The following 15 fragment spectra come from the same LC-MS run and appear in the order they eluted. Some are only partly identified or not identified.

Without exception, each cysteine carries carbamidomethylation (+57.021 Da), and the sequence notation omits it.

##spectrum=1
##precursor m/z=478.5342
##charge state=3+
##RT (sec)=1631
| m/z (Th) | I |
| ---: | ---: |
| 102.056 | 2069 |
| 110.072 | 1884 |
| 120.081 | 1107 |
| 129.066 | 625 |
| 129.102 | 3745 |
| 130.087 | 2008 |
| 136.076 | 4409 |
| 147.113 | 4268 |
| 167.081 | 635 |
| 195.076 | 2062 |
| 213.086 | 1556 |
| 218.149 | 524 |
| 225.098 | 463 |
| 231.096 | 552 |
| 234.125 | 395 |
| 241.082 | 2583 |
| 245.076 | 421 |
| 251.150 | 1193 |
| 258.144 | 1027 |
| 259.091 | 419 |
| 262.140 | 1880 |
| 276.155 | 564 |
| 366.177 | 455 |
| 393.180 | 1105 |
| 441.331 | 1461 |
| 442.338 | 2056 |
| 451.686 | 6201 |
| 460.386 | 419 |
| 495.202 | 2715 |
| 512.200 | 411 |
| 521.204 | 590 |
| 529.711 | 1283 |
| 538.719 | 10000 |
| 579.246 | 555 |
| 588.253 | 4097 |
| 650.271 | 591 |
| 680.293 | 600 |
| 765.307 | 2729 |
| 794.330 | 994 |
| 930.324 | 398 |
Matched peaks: 147.11 -> y1 +K | 262.14 -> y2 +D | 393.18 -> y3 +M | 765.31 -> y6 +DQE | 451.69 -> y7++ +H | 495.20 -> y8++ +S | 538.72 -> y9++ +S | 588.25 -> y10++ +V | 259.09 -> b2 +EE | 521.20 -> b9++ | 129.10 -> y1-H2O | 130.09 -> y1-NH3 | 529.71 -> y9-H2O++ | 579.25 -> y10-H2O++ | 241.08 -> b2-H2O | 512.20 -> b9-H2O++ | 102.06 -> a1 | 231.10 -> a2 | 225.10 -> internal SH | 110.07 -> immonium H
Putative peptide: EEVSSHDQEMDK (near certain, 99%)
Intensity explained: 70%
Bond coverage: 8 of 11

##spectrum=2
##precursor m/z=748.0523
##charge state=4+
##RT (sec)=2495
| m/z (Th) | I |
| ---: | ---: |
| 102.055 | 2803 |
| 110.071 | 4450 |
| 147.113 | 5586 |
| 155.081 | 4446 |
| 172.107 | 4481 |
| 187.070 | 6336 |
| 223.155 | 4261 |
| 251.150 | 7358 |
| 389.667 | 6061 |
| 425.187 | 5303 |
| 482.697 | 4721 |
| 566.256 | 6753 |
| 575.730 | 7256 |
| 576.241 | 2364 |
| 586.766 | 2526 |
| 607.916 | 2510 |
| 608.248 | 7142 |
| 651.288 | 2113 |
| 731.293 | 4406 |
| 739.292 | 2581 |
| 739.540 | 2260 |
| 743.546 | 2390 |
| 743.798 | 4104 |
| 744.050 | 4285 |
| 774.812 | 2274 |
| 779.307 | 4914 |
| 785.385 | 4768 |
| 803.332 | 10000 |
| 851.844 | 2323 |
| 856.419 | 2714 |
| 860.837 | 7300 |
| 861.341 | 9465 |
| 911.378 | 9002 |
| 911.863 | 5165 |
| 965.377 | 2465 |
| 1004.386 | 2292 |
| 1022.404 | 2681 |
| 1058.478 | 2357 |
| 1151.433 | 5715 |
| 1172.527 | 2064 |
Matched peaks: 147.11 -> y1 +K | 785.39 -> y8 | 856.42 -> y9 +A | 1058.48 -> y11 +SD | 1172.53 -> y12 +N | 586.77 -> y12++ | 651.29 -> y13++ +E | 731.29 -> y14++ +C | 774.81 -> y15++ +S | 803.33 -> y16++ +G | 860.84 -> y17++ +N[Deamidated] | 911.38 -> y18++ +T | 607.92 -> y18+++ | 1004.39 -> y20++ +GE | 851.84 -> y17-H2O++ | 576.24 -> b6-H2O | 779.31 -> b8-NH3 | 389.67 -> b8-H2O++ | 425.19 -> b9-H2O++ | 965.38 -> b10-NH3 | 482.70 -> b10-H2O++ | 1022.40 -> b11-NH3 | 1151.43 -> b12-NH3 | 575.73 -> b12-H2O++ | 172.11 -> a2 | 743.55 -> p-H2O++++ | 743.80 -> p-NH3++++ | 187.07 -> internal GE | 102.06 -> immonium E | 110.07 -> immonium H | 744.05 -> p-NH3++++ isotope | 861.34 -> y17++ isotope
Putative peptide: QAGEAHMAADGETN[Deamidated]GSCENSDASSHANAAK (very likely, 90%)
Intensity explained: 78%
Bond coverage: 12 of 29

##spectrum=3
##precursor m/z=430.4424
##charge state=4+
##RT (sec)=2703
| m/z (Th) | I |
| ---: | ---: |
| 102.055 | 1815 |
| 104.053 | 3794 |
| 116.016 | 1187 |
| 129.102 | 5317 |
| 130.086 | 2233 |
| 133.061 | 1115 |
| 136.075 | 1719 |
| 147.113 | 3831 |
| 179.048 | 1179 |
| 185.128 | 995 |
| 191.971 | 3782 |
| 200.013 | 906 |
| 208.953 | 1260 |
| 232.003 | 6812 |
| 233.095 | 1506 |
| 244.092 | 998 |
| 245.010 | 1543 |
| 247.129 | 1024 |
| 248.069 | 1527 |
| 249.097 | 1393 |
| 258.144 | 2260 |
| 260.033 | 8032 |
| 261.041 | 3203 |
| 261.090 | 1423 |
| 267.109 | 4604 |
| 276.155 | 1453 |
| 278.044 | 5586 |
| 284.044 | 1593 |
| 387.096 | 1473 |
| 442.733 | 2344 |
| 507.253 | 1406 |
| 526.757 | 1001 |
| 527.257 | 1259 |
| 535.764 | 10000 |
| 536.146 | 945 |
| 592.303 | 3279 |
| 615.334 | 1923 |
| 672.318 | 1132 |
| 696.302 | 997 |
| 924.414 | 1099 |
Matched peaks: 147.11 -> y1 +K | 276.16 -> y2 +E | 442.73 -> y7++ | 507.25 -> y8++ +E | 535.76 -> y9++ +G | 592.30 -> y10++ +L | 672.32 -> y11++ +C | 261.09 -> b2 +ME | 536.15 -> b4 +N[Deamidated]C | 129.10 -> y1-H2O | 130.09 -> y1-NH3 | 258.14 -> y2-H2O | 526.76 -> y9-H2O++ | 527.26 -> y9-NH3++ | 233.10 -> a2 | 102.06 -> immonium E | 104.05 -> immonium M
Putative peptide: MEN[Deamidated]CLGESRHEVEK (near certain, 99%)
Intensity explained: 45%
Bond coverage: 8 of 13

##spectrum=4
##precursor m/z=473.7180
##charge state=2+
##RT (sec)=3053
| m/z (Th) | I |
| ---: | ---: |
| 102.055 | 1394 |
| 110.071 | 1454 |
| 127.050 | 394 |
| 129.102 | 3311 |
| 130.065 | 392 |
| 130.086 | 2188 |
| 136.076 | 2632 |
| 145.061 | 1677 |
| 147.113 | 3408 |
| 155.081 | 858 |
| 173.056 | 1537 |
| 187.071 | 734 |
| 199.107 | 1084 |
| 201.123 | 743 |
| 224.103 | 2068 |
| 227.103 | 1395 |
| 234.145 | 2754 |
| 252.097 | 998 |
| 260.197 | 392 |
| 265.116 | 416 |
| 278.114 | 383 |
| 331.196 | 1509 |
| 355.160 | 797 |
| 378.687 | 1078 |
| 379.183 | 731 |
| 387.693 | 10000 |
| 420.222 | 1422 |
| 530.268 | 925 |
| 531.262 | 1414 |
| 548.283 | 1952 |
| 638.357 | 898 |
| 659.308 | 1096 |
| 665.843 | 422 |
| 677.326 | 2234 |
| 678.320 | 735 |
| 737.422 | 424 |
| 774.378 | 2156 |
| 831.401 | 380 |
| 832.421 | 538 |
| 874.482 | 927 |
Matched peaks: 147.11 -> y1 +K | 234.15 -> y2 +S | 420.22 -> y3 +W | 548.28 -> y4 +Q | 677.33 -> y5 +E | 774.38 -> y6 +P | 387.69 -> y6++ | 831.40 -> y7 +G | 173.06 -> b2 +N[Deamidated]G | 129.10 -> y1-H2O | 130.09 -> y1-NH3 | 530.27 -> y4-H2O | 659.31 -> y5-H2O | 378.69 -> y6-H2O++ | 379.18 -> y6-NH3++ | 252.10 -> b3-H2O | 145.06 -> a2 | 155.08 -> internal GP | 199.11 -> internal PE-CO | 227.10 -> internal PE | 355.16 -> internal PEQ | 102.06 -> immonium E
Putative peptide: N[Deamidated]GPEQWSK (near certain, 99%)
Intensity explained: 72%
Bond coverage: 7 of 7

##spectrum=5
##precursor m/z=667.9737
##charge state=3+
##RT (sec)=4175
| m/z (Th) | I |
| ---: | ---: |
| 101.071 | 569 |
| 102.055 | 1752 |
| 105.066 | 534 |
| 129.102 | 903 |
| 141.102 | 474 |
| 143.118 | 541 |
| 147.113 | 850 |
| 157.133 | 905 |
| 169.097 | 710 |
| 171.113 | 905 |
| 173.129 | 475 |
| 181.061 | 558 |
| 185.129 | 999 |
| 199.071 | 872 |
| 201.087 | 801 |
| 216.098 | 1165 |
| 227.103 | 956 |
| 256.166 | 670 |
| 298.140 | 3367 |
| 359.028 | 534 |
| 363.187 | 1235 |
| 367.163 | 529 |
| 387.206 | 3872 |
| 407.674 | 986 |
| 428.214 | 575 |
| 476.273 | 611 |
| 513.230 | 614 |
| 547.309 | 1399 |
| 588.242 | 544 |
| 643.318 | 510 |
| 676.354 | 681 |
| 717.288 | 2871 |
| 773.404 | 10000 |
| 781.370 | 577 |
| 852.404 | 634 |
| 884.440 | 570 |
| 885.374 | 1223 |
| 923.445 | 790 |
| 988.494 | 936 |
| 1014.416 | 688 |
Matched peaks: 147.11 -> y1 +K | 363.19 -> y3 +SE | 476.27 -> y4 +L | 547.31 -> y5 +A | 676.35 -> y6 +E | 773.40 -> y7 +P | 387.21 -> y7++ | 988.49 -> y9 +SQ | 643.32 -> y12++ +PAE | 171.11 -> b2 +VA | 428.21 -> b4 +EQ | 588.24 -> b5 +C | 717.29 -> b6 +E | 885.37 -> b8 +PA | 1014.42 -> b9 +E | 129.10 -> y1-H2O | 884.44 -> y8-NH3 | 143.12 -> a2 | 141.10 -> internal PA-CO | 157.13 -> internal AL-CO | 169.10 -> internal PA | 185.13 -> internal AL | 201.09 -> internal AE | 216.10 -> internal SQ | 227.10 -> internal EP | 298.14 -> internal EPA | 513.23 -> internal PAESQ | 101.07 -> immonium Q | 102.06 -> immonium E
Putative peptide: VAEQCEPAESQPEALSEK (near certain, 99%)
Intensity explained: 85%
Bond coverage: 12 of 17

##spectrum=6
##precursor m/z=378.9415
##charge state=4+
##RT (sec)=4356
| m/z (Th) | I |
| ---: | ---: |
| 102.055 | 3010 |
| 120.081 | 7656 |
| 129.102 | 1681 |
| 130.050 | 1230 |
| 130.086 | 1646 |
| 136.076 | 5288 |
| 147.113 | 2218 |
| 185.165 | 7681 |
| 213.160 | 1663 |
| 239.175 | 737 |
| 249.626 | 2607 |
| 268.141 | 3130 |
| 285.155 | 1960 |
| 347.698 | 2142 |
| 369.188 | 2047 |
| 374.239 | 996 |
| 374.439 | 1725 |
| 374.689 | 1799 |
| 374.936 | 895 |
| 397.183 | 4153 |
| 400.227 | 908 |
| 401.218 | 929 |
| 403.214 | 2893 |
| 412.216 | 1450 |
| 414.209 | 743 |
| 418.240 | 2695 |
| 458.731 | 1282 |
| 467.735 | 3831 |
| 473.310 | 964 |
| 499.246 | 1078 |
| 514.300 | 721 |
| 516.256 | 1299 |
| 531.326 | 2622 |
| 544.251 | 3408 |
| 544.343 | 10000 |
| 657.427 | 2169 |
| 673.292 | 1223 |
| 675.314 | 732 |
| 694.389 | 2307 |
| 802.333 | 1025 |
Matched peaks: 147.11 -> y1 +K | 418.24 -> y3 +RD | 531.33 -> y4 +I | 694.39 -> y5 +Y | 347.70 -> y5++ | 412.22 -> y6++ +E | 414.21 -> b3 +QRE | 129.10 -> y1-H2O | 130.09 -> y1-NH3 | 400.23 -> y3-H2O | 401.22 -> y3-NH3 | 514.30 -> y4-NH3 | 403.21 -> y6-H2O++ | 467.74 -> y7-H2O++ | 268.14 -> b2-NH3 | 397.18 -> b3-NH3 | 544.25 -> b4-NH3 | 673.29 -> b5-NH3 | 802.33 -> b6-NH3 | 675.31 -> b10-NH3++ | 374.44 -> p-H2O++++ | 374.69 -> p-NH3++++ | 102.06 -> immonium E | 120.08 -> immonium F | 136.08 -> immonium Y | 374.94 -> p-NH3++++ isotope
Putative peptide: QREFEEYIRDK (near certain, 99%)
Intensity explained: 63%
Bond coverage: 6 of 10

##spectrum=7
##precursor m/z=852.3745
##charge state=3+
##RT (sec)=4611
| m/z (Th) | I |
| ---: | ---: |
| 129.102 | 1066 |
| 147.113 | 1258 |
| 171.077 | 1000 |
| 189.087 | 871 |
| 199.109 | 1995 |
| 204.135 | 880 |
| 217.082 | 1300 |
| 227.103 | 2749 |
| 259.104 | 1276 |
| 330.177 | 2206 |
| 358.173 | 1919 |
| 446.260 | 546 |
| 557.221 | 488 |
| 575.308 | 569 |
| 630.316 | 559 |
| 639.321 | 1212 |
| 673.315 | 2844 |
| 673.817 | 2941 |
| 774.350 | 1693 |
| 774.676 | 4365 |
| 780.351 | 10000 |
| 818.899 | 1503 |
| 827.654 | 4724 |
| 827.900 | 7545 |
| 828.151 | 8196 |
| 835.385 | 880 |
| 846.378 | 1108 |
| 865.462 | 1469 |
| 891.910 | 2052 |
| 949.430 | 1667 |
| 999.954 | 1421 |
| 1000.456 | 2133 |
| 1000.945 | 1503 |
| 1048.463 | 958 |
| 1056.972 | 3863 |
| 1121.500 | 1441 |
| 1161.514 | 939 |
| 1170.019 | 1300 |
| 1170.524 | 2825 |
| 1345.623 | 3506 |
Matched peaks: 147.11 -> y1 +K | 891.91 -> y15++ | 949.43 -> y16++ +D | 999.95 -> y17++ +T | 1056.97 -> y18++ +N | 1121.50 -> y19++ +E | 1170.02 -> y20++ +P | 780.35 -> y20+++ | 217.08 -> b2 +TD | 557.22 -> b5 +PEN | 129.10 -> y1-H2O | 1048.46 -> y18-NH3++ | 1161.51 -> y20-NH3++ | 189.09 -> a2 | 846.38 -> p-H2O+++ | 1000.46 -> y17++ isotope | 1170.52 -> y20++ isotope
Putative peptide: TDPENTDYTMEHGATRNFQAEK (very likely, 90%)
Intensity explained: 38%
Bond coverage: 7 of 21

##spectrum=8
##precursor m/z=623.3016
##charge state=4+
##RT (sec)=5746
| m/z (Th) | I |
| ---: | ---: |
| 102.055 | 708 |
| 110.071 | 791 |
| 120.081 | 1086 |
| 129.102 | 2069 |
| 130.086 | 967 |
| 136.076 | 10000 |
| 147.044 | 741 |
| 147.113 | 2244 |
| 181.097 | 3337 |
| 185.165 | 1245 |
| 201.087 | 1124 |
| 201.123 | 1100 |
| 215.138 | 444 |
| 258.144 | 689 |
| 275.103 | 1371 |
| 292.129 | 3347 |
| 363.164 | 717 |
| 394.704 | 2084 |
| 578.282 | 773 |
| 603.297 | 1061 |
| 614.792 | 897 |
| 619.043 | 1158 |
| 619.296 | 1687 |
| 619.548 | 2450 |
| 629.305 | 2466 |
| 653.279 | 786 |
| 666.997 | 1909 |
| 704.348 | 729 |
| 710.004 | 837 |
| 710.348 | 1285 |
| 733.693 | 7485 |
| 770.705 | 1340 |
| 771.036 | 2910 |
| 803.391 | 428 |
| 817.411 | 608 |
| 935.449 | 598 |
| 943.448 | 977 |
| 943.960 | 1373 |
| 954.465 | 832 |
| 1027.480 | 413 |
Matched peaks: 147.11 -> y1 +K | 394.70 -> y6++ | 653.28 -> y11++ | 943.45 -> y16++ | 629.31 -> y16+++ | 667.00 -> y17+++ +I | 710.00 -> y18+++ +E | 733.69 -> y19+++ +A | 292.13 -> b2 +YQ | 363.16 -> b3 +A | 129.10 -> y1-H2O | 130.09 -> y1-NH3 | 258.14 -> y2-NH3 | 275.10 -> b2-NH3 | 619.04 -> p-NH3++++ | 201.09 -> internal AE | 102.06 -> immonium E | 136.08 -> immonium Y | 619.30 -> p-NH3++++ isotope | 619.55 -> p-NH3++++ 2nd isotope
Putative peptide: YQAEIPDRLVEGESDNRN[Deamidated]QQK (long shot, 30%); or YQAEIPDRLVEGESDNRNQQ[Deamidated]K (long shot, 20%); or YQAEIPDRLVEGESDN[Deamidated]RNQQK (long shot, 20%); or YQAEIPDRLVEGESDNRNQ[Deamidated]QK (long shot, 20%)
The peaks do not settle the modification site.

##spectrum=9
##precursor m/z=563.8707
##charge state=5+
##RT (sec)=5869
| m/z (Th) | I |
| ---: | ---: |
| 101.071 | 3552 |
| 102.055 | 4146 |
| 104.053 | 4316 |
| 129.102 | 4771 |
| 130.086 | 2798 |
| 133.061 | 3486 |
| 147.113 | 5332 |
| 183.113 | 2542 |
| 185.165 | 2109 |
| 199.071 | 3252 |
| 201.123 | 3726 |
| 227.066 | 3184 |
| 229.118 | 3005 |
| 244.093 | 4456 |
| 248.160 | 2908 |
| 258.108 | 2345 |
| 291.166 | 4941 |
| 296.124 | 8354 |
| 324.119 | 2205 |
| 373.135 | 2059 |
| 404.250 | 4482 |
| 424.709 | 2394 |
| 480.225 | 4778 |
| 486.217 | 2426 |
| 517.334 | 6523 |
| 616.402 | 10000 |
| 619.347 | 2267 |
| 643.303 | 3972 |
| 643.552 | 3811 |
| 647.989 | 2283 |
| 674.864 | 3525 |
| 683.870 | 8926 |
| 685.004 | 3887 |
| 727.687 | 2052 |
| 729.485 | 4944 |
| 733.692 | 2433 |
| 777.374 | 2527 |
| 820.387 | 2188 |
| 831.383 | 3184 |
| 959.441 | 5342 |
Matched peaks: 147.11 -> y1 +K | 248.16 -> y2 +T | 647.99 -> y16+++ | 733.69 -> y18+++ +EQ | 777.37 -> y19+++ +M | 820.39 -> y20+++ +E | 229.12 -> b2 +LD | 486.22 -> b4 +QE | 129.10 -> y1-H2O | 130.09 -> y1-NH3 | 959.44 -> b16-H2O++ | 201.12 -> a2 | 373.14 -> internal DQE | 101.07 -> immonium Q | 102.06 -> immonium E | 104.05 -> immonium M
Putative peptide: LDQEMEQLNHHTTTRTQMEMLTK (very likely, 90%)
Intensity explained: 35%
Bond coverage: 7 of 22

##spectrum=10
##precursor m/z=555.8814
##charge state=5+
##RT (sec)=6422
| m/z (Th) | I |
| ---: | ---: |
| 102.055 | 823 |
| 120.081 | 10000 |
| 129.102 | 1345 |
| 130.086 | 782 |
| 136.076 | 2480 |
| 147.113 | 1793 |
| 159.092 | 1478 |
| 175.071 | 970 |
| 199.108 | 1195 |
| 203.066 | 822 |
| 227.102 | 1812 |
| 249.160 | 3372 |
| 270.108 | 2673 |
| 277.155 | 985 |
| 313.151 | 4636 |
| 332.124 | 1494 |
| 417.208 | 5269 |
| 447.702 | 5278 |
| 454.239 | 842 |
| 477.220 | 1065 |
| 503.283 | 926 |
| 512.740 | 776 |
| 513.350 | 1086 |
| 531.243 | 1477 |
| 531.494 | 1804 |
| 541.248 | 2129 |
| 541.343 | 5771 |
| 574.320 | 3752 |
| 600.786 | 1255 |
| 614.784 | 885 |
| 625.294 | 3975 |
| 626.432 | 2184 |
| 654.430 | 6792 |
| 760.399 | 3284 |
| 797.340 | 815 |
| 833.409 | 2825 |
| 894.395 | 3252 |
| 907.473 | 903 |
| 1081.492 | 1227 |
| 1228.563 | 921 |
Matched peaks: 147.11 -> y1 +K | 625.29 -> y5 | 313.15 -> y5++ | 797.34 -> y7 +GD | 894.40 -> y8 +P | 447.70 -> y8++ | 541.34 -> b5 | 654.43 -> b6 +L | 129.10 -> y1-H2O | 130.09 -> y1-NH3 | 120.08 -> b2-NH3++ | 513.35 -> a5 | 626.43 -> a6 | 199.11 -> internal PE-CO | 227.10 -> internal PE | 270.11 -> internal PGD | 102.06 -> immonium E
Putative peptide: VRATLLPEAGRSPEEAGFPGDPHEDK (toss-up, 60%)

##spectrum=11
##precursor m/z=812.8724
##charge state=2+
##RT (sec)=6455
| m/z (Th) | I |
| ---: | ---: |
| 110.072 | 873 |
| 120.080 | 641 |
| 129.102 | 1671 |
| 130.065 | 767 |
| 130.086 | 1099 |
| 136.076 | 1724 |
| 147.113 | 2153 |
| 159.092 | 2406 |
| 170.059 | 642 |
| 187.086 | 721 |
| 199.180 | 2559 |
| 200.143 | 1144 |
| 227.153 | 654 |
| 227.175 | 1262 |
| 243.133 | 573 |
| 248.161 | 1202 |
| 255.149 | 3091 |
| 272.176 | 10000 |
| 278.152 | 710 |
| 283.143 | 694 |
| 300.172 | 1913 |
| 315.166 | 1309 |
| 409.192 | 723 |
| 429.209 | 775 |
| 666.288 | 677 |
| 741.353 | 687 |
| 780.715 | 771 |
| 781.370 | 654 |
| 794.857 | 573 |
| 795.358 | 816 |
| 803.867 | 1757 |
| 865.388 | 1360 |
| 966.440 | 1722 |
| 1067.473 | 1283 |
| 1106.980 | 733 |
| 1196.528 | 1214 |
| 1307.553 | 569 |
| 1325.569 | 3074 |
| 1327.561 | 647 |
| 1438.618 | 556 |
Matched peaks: 147.11 -> y1 +K | 278.15 -> y2 +M | 409.19 -> y3 +M | 666.29 -> y5 +QE | 865.39 -> y7 +AQ | 966.44 -> y8 +T | 1067.47 -> y9 +T | 1196.53 -> y10 +E | 1325.57 -> y11 +E | 300.17 -> b2 +WI | 429.21 -> b3 +E | 129.10 -> y1-H2O | 130.09 -> y1-NH3 | 1307.55 -> y11-H2O | 272.18 -> a2 | 803.87 -> p-H2O++ | 243.13 -> internal IE | 159.09 -> immonium W
Putative peptide: WIEETTAQQEMMK (near certain, 99%)
Intensity explained: 60%
Bond coverage: 9 of 12

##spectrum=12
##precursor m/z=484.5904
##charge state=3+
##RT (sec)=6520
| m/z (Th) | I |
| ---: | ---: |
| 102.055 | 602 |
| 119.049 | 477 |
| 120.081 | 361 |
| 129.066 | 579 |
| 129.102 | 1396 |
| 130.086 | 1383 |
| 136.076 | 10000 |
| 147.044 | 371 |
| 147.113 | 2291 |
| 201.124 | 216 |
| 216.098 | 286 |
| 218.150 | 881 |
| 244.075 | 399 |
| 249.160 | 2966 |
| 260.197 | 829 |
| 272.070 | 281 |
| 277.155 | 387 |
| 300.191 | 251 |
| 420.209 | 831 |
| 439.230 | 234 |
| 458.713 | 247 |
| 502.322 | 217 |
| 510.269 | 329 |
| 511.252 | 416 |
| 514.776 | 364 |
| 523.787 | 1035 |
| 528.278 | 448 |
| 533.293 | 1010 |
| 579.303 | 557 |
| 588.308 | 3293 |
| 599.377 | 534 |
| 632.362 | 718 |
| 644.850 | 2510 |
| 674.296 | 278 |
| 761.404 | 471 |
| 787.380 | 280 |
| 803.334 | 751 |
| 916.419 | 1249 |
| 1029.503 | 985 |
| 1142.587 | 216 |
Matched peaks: 147.11 -> y1 +K | 260.20 -> y2 +I | 502.32 -> y4 +EI | 523.79 -> y8++ | 588.31 -> y9++ +E | 644.85 -> y10++ +L | 277.16 -> b2 +YL | 129.10 -> y1-H2O | 130.09 -> y1-NH3 | 514.78 -> y8-H2O++ | 579.30 -> y9-H2O++ | 249.16 -> a2 | 102.06 -> immonium E | 136.08 -> immonium Y
Putative peptide: YLECRVEEIIK (near certain, 99%)
Intensity explained: 68%
Bond coverage: 6 of 10

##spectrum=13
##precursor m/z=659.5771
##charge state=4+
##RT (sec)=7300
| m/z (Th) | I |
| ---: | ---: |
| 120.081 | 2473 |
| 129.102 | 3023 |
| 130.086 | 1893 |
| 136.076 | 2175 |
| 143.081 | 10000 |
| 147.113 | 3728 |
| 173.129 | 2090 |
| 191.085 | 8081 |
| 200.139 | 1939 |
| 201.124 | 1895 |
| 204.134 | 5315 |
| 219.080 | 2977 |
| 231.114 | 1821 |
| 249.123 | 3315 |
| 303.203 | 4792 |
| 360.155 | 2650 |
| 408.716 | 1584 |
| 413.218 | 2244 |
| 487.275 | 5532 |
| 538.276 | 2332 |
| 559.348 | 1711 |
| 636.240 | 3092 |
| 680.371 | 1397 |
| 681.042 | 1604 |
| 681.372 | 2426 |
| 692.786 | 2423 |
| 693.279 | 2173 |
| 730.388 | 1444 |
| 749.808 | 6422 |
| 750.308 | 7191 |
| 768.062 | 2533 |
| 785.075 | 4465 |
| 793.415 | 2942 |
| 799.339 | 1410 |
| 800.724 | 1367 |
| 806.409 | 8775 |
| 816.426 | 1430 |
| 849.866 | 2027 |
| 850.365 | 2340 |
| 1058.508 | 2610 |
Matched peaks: 147.11 -> y1 +K | 204.13 -> y2 +G | 303.20 -> y3 +V | 487.28 -> y9++ | 680.37 -> y13++ | 793.42 -> y15++ +PE | 681.04 -> y19+++ | 768.06 -> y21+++ +NM[Oxidation] | 806.41 -> y22+++ +D | 219.08 -> b2 +SM | 129.10 -> y1-H2O | 130.09 -> y1-NH3 | 191.09 -> a2 | 681.37 -> y19+++ isotope
Putative peptide: SMDNM[Oxidation]TVRVPETVADARQSIDVGK (very likely, 85%)
Intensity explained: 42%
Bond coverage: 9 of 23

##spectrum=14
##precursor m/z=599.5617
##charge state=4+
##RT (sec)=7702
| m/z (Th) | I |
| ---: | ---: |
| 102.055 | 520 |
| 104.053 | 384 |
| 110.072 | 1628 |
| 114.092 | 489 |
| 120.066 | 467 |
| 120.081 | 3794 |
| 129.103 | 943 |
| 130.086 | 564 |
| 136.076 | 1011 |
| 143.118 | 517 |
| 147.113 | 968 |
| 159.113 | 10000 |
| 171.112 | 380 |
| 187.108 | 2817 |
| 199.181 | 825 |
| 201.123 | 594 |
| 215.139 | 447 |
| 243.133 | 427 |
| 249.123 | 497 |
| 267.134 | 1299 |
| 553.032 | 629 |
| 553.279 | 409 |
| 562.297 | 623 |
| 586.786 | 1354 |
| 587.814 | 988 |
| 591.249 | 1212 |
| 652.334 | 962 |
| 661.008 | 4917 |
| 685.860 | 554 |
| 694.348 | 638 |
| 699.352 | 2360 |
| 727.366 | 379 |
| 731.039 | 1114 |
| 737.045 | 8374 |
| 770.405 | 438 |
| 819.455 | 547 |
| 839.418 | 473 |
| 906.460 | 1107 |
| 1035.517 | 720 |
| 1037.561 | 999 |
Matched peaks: 147.11 -> y1 +K | 562.30 -> y5 | 906.46 -> y9 | 1035.52 -> y10 +E | 586.79 -> y11++ +H | 685.86 -> y13++ +VV | 661.01 -> y18+++ | 699.35 -> y19+++ +D | 737.05 -> y20+++ +I | 553.03 -> y20++++ | 187.11 -> b2 +SV | 129.10 -> y1-H2O | 130.09 -> y1-NH3 | 159.11 -> a2 | 143.12 -> internal LG-CO | 171.11 -> internal LG | 201.12 -> internal SL | 102.06 -> immonium E | 110.07 -> immonium H | 553.28 -> y20++++ isotope
Putative peptide: SVIDLRPEDVVHESGSLGDRSK (very likely, 90%)
Intensity explained: 70%
Bond coverage: 9 of 21

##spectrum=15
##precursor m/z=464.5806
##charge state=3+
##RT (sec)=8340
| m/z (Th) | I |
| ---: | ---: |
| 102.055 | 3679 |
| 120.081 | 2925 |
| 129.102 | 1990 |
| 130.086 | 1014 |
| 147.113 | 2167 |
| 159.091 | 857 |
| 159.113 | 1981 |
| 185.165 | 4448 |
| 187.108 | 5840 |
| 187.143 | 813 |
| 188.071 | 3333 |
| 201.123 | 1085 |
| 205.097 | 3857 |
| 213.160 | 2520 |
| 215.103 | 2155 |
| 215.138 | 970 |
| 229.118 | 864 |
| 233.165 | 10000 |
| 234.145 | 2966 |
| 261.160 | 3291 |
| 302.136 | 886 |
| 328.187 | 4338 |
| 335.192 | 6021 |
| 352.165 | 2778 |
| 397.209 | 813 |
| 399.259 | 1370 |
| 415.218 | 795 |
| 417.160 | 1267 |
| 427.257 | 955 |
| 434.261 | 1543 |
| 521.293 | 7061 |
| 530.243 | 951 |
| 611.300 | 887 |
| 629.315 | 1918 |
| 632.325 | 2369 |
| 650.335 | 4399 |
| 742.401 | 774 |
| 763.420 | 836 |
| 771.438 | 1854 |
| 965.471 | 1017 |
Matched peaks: 147.11 -> y1 +K | 234.15 -> y2 +S | 335.19 -> y3 +T | 434.26 -> y4 +V | 521.29 -> y5 +S | 650.34 -> y6 +E | 763.42 -> y7 +L | 965.47 -> y9 +SD | 213.16 -> b2 +VL | 328.19 -> b3 +D | 427.26 -> b4 +V | 629.32 -> b6 +SD | 742.40 -> b7 +L | 129.10 -> y1-H2O | 130.09 -> y1-NH3 | 632.33 -> y6-H2O | 611.30 -> b6-H2O | 185.17 -> a2 | 399.26 -> a4 | 159.11 -> internal VS-CO | 187.11 -> internal VS | 201.12 -> internal VT | 215.10 -> internal DV | 229.12 -> internal LD | 302.14 -> internal DVS | 415.22 -> internal LDVS | 417.16 -> internal DVSD | 102.06 -> immonium E
Putative peptide: VLDVSDLESVTSK (near certain, 99%)
Intensity explained: 67%
Bond coverage: 10 of 12

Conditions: The material is from Homo sapiens. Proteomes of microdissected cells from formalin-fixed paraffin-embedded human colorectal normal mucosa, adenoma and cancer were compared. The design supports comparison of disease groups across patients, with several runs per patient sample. Recorded for this sample: material: colorectal tissue, microdissected cells (FFPE); clinical group: adenoma. The proteins underwent trypsin digestion. The technique used to fragment the peptides was HCD.